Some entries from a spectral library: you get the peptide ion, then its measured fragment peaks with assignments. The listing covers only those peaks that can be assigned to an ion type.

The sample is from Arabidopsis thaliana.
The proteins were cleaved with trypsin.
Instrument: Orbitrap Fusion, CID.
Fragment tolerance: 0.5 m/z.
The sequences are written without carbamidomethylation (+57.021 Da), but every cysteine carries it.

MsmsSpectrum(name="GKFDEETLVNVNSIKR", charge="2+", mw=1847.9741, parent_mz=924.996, ms2={
    1272.89: (44, "y11"),
    1143.71: (100, "y10"),
    1042.54: (17, "y9"),
    1019.46: (30, "b9"),
    929.56: (23, "y8"),
    830.52: (72, "y7"),
    716.44: (31, "y6"),
    706.23: (25, "b6"),
    617.33: (29, "y5"),
    577.18: (20, "b5"),
    503.28: (16, "y4")
})
Match confidence: 99%

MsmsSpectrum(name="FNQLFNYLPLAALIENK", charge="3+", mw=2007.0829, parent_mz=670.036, ms2={
    1041.49: (10, "b8 iso1"),
    1040.57: (32, "b8"),
    1024.57: (8, "b8-NH3 iso1"),
    1023.57: (20, "b8-NH3"),
    969.60: (27, "y9 iso1"),
    968.65: (100, "y9"),
    952.58: (4, "y9-NH3 iso1"),
    951.56: (9, "y9-NH3"),
    927.34: (27, "b7"),
    910.42: (12, "b7-NH3"),
    874.47: (8, "b15²⁺ or y15²⁺"),
    871.57: (4, "y8"),
    809.84: (20, "b14²⁺ or y14²⁺"),
    764.33: (6, "b6"),
    759.57: (4, "y7 iso1"),
    758.48: (16, "y7"),
    753.36: (38, "y13²⁺ or b13²⁺"),
    696.88: (24, "b12²⁺"),
    688.42: (7, "y6 iso1"),
    687.49: (19, "y6"),
    651.22: (4, "b5 iso1"),
    650.30: (11, "b5"),
    625.76: (9, "b10²⁺"),
    617.46: (5, "y5 iso1"),
    616.41: (16, "y5"),
    569.28: (9, "b9²⁺"),
    520.75: (36, "b8²⁺"),
    503.29: (34, "y4 or b4"),
    484.83: (93, "y9²⁺"),
    464.22: (17, "b7²⁺"),
    390.16: (16, "b3 or y3"),
    261.12: (6, "y2")
})
Match confidence: 99%

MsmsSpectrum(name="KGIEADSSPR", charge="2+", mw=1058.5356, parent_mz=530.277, ms2={
    931.55: (78, "y9"),
    761.26: (38, "y7"),
    632.25: (52, "y6"),
    614.37: (51, "b6"),
    597.23: (14, "b6-NH3"),
    521.15: (95, "precursor-H2O²⁺"),
    446.21: (100, "y4"),
    271.15: (34, "a3")
})
Match confidence: 99%

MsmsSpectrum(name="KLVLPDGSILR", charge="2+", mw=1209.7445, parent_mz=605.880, ms2={
    1082.70: (24, "y10"),
    969.48: (20, "y9"),
    870.56: (38, "y8"),
    758.33: (21, "y7 iso1"),
    757.37: (100, "y7"),
    666.46: (9, "b6"),
    596.72: (30, "precursor-H2O²⁺"),
    545.31: (20, "y5"),
    454.36: (44, "b4"),
    437.28: (8, "b4-NH3"),
    341.17: (9, "b3")
})
Match confidence: 99%

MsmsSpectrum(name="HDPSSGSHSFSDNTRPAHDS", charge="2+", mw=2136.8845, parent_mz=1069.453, ms2={
    1612.76: (60, "b15"),
    1333.72: (21, "y12"),
    1241.30: (30, "b12"),
    1017.05: (57, "b19²⁺"),
    1012.33: (59, "y9"),
    1001.14: (58, "y19²⁺"),
    943.41: (100, "y18²⁺"),
    897.18: (28, "y8"),
    890.92: (35, "b17²⁺")
})
Match confidence: 99%